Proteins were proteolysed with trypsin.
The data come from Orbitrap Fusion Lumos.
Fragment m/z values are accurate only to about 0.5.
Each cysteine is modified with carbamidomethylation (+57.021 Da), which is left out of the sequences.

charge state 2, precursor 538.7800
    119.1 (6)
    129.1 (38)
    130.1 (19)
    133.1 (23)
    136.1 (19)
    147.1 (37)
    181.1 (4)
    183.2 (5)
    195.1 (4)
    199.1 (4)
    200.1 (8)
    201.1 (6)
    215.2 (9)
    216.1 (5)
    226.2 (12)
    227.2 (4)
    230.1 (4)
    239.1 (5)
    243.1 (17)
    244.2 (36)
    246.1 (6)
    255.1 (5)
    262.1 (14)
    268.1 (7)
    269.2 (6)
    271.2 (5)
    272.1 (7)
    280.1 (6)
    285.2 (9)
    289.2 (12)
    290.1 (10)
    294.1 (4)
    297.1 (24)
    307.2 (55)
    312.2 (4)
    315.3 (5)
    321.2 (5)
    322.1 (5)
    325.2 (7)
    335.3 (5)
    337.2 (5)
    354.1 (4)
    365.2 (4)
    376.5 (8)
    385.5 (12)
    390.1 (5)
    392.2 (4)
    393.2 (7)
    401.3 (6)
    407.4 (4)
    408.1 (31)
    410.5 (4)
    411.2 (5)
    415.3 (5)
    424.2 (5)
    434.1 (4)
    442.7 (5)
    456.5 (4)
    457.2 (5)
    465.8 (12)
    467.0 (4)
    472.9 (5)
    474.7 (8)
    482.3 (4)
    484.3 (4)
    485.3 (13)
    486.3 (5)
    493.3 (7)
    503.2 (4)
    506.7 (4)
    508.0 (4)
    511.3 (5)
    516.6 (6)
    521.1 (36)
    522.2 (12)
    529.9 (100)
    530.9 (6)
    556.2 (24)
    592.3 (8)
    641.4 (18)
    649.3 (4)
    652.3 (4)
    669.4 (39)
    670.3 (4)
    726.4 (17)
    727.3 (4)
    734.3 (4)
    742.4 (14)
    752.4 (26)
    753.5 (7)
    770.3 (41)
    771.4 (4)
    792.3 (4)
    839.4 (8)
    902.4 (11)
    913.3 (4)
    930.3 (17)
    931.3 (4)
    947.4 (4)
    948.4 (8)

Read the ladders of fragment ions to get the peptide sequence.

A neutral mass of 1075.545 Da follows from the precursor at m/z 538.7800 with charge 2+.

y series (read from the C-terminus; start 19.018, water plus a proton):
y1 147.1: +128.1 = K/Q
y2 307.2: +160.1 = C(+57.02)
y3 408.1: +100.9 = T
y4 521.1: +113.0 = L/I
y5 592.3: +71.2 = A
y7 792.3: +200.0 = tentatively A + E, or L/I + S, or T + V, order unknown
y8 948.4: +156.1 = R
The last y ion falls 128.2 short of MH+, which corresponds to K/Q

b ladder, starting at 1.007 for a proton, read from the N-terminus:
b2 285.2: +284.2 = tentatively F + H, or H + M(+15.99), or K/Q + R, order unknown
b4 485.3: +200.1 = tentatively A + E, or L/I + S, or T + V, order unknown
b5 556.2: +70.9 = A
b6 669.4: +113.2 = L/I
b7 770.3: +100.9 = T
b8 930.3: +160.0 = C(+57.02)
MH+ less water exceeds the last b ion by 128.2, corresponding to K/Q

The steps fix (K/Q)R<200.1>ALTC(K/Q), where a mass stands for residues that they leave open. Read L as L or I.

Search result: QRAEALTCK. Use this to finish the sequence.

200.1 = AE (calculated 200.080)
Total: 1075.544 Da calculated, 1075.545 Da from the precursor.

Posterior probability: 99%
Labelled peaks: y(1)-H2O 129.1; y(1) 147.1; b(4)++ 243.1; b(2)-NH3 268.1; b(2) 285.2; y(2)-H2O 289.2; y(2) 307.2; y(3)-H2O 390.1; y(3) 408.1; b(8)++ or y(8)-H2O++ 465.8; b(4) 485.3; b(4) 13C 486.3; y(4)-H2O 503.2; y(4) 521.1; y(4) 13C 522.2; precursor-H2O++ 529.9; b(5) 556.2; y(5) 592.3; a(6) 641.4; b(6)-NH3 652.3; b(6) 669.4; b(6) 13C 670.3; a(7) 742.4; b(7)-H2O 752.4; b(7) 770.3; b(7) 13C 771.4; y(7) 792.3; a(8) 902.4; b(8) 930.3; b(8) 13C 931.3; y(8) 948.4